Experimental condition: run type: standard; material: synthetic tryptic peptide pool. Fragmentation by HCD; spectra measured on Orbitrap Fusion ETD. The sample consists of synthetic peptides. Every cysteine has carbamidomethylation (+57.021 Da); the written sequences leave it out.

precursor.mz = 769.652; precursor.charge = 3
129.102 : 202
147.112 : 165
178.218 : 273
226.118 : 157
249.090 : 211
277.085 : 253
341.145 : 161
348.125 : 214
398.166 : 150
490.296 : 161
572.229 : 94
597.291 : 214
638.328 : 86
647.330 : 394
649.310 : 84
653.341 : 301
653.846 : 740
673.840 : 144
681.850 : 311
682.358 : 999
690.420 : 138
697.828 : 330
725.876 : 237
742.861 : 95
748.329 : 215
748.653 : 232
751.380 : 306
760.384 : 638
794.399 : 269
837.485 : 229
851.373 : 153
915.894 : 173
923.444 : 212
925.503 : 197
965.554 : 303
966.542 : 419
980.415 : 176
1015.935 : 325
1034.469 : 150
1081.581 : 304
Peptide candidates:
1) M[Oxidation]EAEETM[Oxidation]ECLQEFPEHHK: probable
PTMs: oxidation on M1 and oxidation on M7 | Share of listed intensity explained: 32% | Cleavages seen: 8 of 17 | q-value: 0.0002 | Neutral mass: 2305.934 Da
Peak annotations:
mz,ion
147.112,y1
647.330,y5
794.399,y6
923.444,y7
851.373,y13^2+
915.894,y14^2+
980.415,y15^2+
1015.935,y16^2+
277.085,b2
348.125,b3
129.102,y1-H2O
1034.469,y8-NH3
249.090,a2
748.329,precursor-CH4SO^3+
748.653,precursor-CH4SO^3+ iso1